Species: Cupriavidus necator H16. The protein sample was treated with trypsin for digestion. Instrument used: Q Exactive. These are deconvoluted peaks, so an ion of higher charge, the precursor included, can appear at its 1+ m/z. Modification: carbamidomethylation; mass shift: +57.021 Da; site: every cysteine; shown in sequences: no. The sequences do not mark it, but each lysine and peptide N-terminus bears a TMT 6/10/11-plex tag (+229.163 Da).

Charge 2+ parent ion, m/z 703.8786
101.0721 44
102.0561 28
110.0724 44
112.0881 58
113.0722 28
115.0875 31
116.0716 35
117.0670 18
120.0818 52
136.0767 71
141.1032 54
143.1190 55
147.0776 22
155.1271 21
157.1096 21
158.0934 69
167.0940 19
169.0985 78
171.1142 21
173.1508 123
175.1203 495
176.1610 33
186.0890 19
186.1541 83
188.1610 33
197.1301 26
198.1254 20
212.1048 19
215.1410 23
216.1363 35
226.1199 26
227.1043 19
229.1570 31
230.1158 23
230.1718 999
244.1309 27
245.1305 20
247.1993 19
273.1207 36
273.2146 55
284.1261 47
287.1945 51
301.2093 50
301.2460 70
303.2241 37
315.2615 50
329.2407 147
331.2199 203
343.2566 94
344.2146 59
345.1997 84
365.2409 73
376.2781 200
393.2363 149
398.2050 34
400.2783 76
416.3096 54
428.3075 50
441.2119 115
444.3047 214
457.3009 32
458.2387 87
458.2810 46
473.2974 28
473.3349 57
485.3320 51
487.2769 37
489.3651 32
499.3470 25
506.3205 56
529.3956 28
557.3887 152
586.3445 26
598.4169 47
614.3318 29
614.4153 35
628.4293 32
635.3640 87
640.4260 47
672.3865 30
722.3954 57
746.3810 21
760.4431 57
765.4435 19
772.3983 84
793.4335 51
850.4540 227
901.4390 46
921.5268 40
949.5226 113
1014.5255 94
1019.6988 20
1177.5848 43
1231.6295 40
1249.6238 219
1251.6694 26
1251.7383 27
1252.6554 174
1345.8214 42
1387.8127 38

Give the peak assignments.
102.0561 E immonium | 112.0881 R-NH3 immonium | 136.0767 Y immonium | 157.1096 y1-H2O | 158.0934 y1-NH3 | 175.1203 y1 | 230.1718 intact tag | 273.1207 y2-NH3 | 284.1261 PAD internal | 365.2409 a1 | 393.2363 b1 | 441.2119 y4-NH3 | 458.2387 y4 | 506.3205 b2 | 614.3318 y6 | 635.3640 b3 | 722.3954 b4 | 765.4435 a5 | 772.3983 y8 | 793.4335 b5 | 850.4540 b6 | 901.4390 y9 | 921.5268 a7 | 949.5226 b7 | 1014.5255 y10

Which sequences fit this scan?
YLESAGVPADR 0.99

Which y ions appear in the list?
y1, y4, y6, y8, y9 and y10.

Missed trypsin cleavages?
The peptide contains none.